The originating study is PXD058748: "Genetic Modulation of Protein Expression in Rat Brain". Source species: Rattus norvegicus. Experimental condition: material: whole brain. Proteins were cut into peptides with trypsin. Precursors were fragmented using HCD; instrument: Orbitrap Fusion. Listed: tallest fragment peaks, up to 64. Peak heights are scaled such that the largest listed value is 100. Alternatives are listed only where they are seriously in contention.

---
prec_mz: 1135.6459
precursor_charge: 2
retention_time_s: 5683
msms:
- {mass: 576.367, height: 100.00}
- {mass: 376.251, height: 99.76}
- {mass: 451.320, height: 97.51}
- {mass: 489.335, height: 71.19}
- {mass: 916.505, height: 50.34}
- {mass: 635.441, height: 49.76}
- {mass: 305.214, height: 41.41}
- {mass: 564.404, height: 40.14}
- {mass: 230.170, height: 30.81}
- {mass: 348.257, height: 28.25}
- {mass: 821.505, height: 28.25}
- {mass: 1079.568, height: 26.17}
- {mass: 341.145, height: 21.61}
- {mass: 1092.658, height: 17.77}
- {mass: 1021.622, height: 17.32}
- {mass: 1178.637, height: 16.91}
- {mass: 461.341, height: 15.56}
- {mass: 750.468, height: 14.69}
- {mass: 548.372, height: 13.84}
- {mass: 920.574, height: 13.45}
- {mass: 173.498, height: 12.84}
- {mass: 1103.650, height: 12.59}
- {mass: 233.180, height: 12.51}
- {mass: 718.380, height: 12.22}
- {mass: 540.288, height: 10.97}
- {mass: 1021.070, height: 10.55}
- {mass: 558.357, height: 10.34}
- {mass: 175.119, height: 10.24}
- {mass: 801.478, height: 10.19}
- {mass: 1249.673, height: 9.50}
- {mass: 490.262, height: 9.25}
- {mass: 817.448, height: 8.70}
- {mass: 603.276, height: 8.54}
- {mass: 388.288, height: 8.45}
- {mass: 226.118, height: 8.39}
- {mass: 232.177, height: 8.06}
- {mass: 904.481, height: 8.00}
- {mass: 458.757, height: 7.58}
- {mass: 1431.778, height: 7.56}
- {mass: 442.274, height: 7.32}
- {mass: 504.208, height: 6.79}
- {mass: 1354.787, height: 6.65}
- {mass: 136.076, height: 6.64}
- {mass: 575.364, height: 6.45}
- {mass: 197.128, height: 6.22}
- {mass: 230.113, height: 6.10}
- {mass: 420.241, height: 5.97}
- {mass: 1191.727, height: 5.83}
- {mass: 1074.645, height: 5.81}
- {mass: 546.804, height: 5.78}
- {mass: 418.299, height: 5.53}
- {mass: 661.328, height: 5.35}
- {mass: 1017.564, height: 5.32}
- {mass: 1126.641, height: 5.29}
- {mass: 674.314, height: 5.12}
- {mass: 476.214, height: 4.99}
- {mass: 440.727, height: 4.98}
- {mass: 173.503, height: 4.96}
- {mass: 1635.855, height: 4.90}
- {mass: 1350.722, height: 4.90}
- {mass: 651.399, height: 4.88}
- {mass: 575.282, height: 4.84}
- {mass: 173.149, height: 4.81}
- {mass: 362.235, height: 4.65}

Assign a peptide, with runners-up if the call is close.
- (tmtpro)-ALSPQDYVATVADALK(tmtpro) (0.99)

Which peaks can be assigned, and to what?
136.076 = Y immonium | 226.118 = internal PQ | 305.214 = whole tag | 341.145 = internal PQD | 348.257 = a1 | 376.251 = b1 | 451.320 = y1 | 461.341 = a2 | 489.335 = b2 | 504.208 = internal PQDY | 548.372 = a3 | 558.357 = b3-H2O | 564.404 = y2 | 576.367 = b3 | 603.276 = internal PQDYV | 635.441 = y3 | 674.314 = internal PQDYVA | 750.468 = y4 | 801.478 = b5 | 821.505 = y5 | 916.505 = b6 | 920.574 = y6 | 1021.622 = y7 | 1074.645 = y8-H2O | 1079.568 = b7 | 1092.658 = y8 | 1126.641 = precursor-H2O²⁺ | 1178.637 = b8 | 1191.727 = y9 | 1249.673 = b9 | 1350.722 = b10 | 1354.787 = y10 | 1431.778 = b11-H2O | 1635.855 = b13

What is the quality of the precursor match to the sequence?
From the calculated m/z, 1135.6480, an error of -1.9 ppm follows.